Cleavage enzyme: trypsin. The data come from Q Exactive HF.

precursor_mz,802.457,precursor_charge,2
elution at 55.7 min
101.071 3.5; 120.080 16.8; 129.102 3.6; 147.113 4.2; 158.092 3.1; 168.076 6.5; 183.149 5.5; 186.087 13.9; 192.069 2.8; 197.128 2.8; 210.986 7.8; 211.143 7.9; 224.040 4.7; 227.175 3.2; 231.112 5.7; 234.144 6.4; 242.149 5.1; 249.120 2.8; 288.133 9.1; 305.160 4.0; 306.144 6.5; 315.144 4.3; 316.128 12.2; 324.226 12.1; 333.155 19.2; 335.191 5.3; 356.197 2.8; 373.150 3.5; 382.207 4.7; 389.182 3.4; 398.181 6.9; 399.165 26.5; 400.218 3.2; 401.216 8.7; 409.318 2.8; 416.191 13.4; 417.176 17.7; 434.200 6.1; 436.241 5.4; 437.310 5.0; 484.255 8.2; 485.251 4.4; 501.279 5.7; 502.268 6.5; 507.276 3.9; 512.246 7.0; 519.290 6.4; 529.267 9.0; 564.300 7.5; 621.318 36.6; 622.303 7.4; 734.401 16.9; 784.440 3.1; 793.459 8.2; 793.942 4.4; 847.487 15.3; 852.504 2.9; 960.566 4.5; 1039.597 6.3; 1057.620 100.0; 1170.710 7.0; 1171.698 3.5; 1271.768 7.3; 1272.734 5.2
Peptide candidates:
  QGFTLPLLIGGATTSK 0.99
Mods: none; Chemical formula: C73H122N18O22; Matched intensity: 71%; Bonds covered: 14 of 15; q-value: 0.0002; Observed mass: 1602.899 Da; Residues the ladder does not order: Q1-G2
Fragment assignments:
mz,ion
147.113,y1 +K
234.144,y2 +S
335.191,y3 +T
436.241,y4 +T
507.276,y5 +A
564.300,y6 +G
621.318,y7 +G
734.401,y8 +I
847.487,y9 +L
960.566,y10 +L
1057.620,y11 +P
1170.710,y12 +L
1271.768,y13 +T
186.087,b2 +QG
333.155,b3 +F
434.200,b4 +T
129.102,y1-H2O
168.076,b2-H2O
315.144,b3-H2O
316.128,b3-NH3
416.191,b4-H2O
417.176,b4-NH3
852.504,b8-H2O
101.071,a1
158.092,a2
305.160,a3
793.459,precursor-H2O++
793.942,precursor-NH3++
183.149,int LP-CO
211.143,int LP
227.175,int LL
288.133,int GFT-H2O
306.144,int GFT
324.226,int LPL
437.310,int LPLL
120.080,F immonium